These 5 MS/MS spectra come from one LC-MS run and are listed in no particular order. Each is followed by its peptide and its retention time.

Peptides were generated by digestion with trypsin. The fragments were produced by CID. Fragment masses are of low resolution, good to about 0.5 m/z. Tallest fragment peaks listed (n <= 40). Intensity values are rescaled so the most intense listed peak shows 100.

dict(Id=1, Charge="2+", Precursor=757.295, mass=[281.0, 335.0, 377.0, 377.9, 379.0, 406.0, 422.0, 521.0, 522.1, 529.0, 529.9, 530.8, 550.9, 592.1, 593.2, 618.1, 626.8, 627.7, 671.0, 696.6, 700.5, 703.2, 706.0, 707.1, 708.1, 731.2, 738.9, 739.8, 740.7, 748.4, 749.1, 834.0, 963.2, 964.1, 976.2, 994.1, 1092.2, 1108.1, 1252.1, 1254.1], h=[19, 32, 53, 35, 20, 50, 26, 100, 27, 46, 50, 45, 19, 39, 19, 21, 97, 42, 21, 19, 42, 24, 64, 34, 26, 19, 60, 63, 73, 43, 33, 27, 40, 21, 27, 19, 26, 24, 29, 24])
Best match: NFC(cam)EEQNADAC(cam)R 0.99
Fragment matches: y4 521.0, y10^2 626.8, y6 706.0, y3 406.0, precursor-H2O^2 748.4, y11^2 700.5, y8 963.2, y5 592.1, y6+i 707.1, y2 335.0, y10 1252.1, b8-NH3 976.2, y7 834.0, y4+i 522.1, y9 1092.2, b3 422.0, b9 1108.1, y8+i 964.1, y5+i 593.2, b4 550.9
RT (min): 24.5

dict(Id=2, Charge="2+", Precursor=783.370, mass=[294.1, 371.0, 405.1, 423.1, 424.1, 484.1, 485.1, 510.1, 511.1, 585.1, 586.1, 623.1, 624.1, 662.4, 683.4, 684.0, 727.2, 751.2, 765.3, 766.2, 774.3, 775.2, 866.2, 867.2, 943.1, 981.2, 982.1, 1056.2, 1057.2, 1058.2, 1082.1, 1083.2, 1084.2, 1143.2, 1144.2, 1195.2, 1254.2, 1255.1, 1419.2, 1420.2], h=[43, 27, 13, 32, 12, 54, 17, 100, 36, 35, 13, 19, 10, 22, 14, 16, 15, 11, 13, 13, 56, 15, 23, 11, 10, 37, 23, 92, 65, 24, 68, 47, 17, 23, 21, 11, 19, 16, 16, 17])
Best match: (ac)-AEQLTDDQISEFK 0.99
Fragment matches: y4 510.1, b9 1056.2, y9 1082.1, b9+i 1057.2, precursor-H2O^2 774.3, b4 484.1, y9+i 1083.2, y2 294.1, y8 981.2, y4+i 511.1, b5 585.1, y3 423.1, b3 371.0, y7 866.2, b10 1143.2, y8+i 982.1, y11^2 662.4, b10+i 1144.2, y5 623.1, b4+i 485.1, b12+i 1420.2, b12 1419.2, y3-H2O 405.1, b5+i 586.1, y3+i 424.1, y7+i 867.2, y6 751.2, y10 1195.2, b8 943.1
RT (min): 62.0

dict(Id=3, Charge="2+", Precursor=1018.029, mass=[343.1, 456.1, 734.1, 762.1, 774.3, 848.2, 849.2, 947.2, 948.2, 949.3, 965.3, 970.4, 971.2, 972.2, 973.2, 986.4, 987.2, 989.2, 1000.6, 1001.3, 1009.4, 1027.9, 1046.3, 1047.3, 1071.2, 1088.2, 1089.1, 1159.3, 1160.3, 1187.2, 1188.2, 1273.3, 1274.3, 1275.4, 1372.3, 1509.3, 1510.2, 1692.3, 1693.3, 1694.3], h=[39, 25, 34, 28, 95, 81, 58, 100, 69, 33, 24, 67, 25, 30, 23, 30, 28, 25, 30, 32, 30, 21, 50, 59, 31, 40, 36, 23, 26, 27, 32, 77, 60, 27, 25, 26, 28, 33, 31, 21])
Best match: GFDQSQVNLVVNYDLPVK 0.99
Fragment matches: y8 947.2, y7 848.2, y11 1273.3, y8+i 948.2, y11+i 1274.3, y9 1046.3, b10 1088.2, y3 343.1, y6 734.1, b10-NH3 1071.2, b9-NH3 972.2, b7 762.1, b11 1187.2, y4 456.1, b9 989.2, y12 1372.3, b9-H2O 971.2, b9-NH3+i 973.2, y10 1159.3
RT (min): 69.1

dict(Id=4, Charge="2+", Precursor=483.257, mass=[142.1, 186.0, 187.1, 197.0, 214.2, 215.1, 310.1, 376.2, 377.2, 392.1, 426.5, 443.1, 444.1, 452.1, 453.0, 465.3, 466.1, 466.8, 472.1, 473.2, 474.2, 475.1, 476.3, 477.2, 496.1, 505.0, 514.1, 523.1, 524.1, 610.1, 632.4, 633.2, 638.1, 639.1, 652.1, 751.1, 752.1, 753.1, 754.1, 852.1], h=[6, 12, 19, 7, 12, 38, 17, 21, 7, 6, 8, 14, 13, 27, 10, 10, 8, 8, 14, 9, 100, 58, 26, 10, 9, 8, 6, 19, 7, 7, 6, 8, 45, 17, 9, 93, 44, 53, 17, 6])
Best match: LTLDAYNR 0.99
Fragment matches: precursor-H2O^2 474.2, y6 751.1, y5 638.1, y6+i 752.1, b2 215.1, y3 452.1, y6^2 376.2, a2 187.1, y4 523.1, b3-H2O 310.1, y5+i 639.1, b4 443.1, y3+i 453.0, b5-H2O 496.1, y7^2 426.5, y4-H2O 505.0, y4+i 524.1, b2-H2O 197.0, b5 514.1, y7 852.1
RT (min): 34.8

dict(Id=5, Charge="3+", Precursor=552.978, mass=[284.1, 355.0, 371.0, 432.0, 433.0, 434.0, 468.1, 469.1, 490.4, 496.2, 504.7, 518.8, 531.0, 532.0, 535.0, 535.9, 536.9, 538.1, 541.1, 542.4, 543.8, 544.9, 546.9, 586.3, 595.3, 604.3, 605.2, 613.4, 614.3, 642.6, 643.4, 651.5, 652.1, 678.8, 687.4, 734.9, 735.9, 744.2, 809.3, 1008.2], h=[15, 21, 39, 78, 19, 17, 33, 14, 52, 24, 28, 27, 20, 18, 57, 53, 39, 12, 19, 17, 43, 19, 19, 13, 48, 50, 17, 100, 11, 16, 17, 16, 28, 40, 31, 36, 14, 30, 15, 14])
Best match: GLIAIDLLTDTVDAAR 0.99
Fragment matches: b12^2 613.4, y4 432.0, b12-H2O^2 604.3, y11^2 595.3, b5 468.1, y13^2 687.4, y14^2 744.2, y12^2 652.1, b4 355.0, y5 531.0, precursor-H2O^3 546.9, y4+i 433.0, b3 284.1, b8 809.3, b5+i 469.1, y11-H2O^2 586.3
RT (min): 87.9